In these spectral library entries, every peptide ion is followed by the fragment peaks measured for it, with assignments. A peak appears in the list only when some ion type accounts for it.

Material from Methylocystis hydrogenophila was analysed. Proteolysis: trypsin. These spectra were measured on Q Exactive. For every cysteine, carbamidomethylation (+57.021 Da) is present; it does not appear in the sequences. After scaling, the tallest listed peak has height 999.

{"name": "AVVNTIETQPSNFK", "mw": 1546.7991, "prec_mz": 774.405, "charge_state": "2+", "mz": [120.081, 129.102, 130.086, 143.118, 147.113, 171.113, 186.123, 187.144, 188.103, 197.129, 198.087, 199.144, 214.119, 215.139, 216.098, 234.124, 243.134, 262.118, 270.181, 281.123, 294.181, 297.155, 299.134, 311.172, 313.186, 315.166, 329.182, 344.182, 384.224, 391.199, 408.224, 446.202, 457.277, 458.224, 467.261, 485.271, 495.256, 573.789, 574.298, 575.285, 580.346, 592.309, 598.356, 630.812, 680.349, 702.357, 703.342, 720.370, 765.407, 804.381, 821.414, 932.448, 950.457, 1045.538, 1046.518, 1063.541, 1146.582, 1164.589, 1260.622, 1261.613, 1278.634, 1360.683, 1377.702], "y": [34, 48, 26, 454, 60, 641, 31, 42, 40, 27, 41, 22, 176, 37, 145, 31, 27, 31, 154, 25, 75, 114, 53, 65, 28, 163, 35, 19, 54, 23, 66, 57, 22, 34, 114, 125, 47, 27, 59, 89, 74, 999, 20, 62, 55, 54, 117, 63, 19, 28, 309, 114, 628, 18, 19, 373, 32, 238, 61, 107, 247, 44, 79], "ion": ["imm F", "y1-H2O", "y1-NH3", "a2", "y1", "b2", "internal VN-CO", "internal TI-CO", "internal NT-CO", "internal TI-H2O", "internal NT-H2O", "internal VV", "internal VN", "internal TI", "internal NT", "internal NF-CO", "internal IE", "internal NF", "b3", "internal PSN-H2O", "y2", "internal VNT-H2O", "internal PSN", "internal NTI-H2O", "internal VVN", "internal VNT", "internal NTI", "internal TIE", "b4", "y3-NH3", "y3", "internal PSNF", "a5", "internal NTIE", "b5-H2O", "b5", "y4", "y10-H2O 2+", "y5-H2O", "y5-NH3", "b6-H2O", "y5", "b6", "y11-H2O 2+", "y12-H2O 2+", "y6-H2O", "y6-NH3", "y6", "precursor-H2O 2+", "y7-NH3", "y7", "y8-H2O", "y8", "y9-H2O", "y9-NH3", "y9", "y10-H2O", "y10", "y11-H2O", "y11-NH3", "y11", "y12-NH3", "y12"]}
Reliability: secure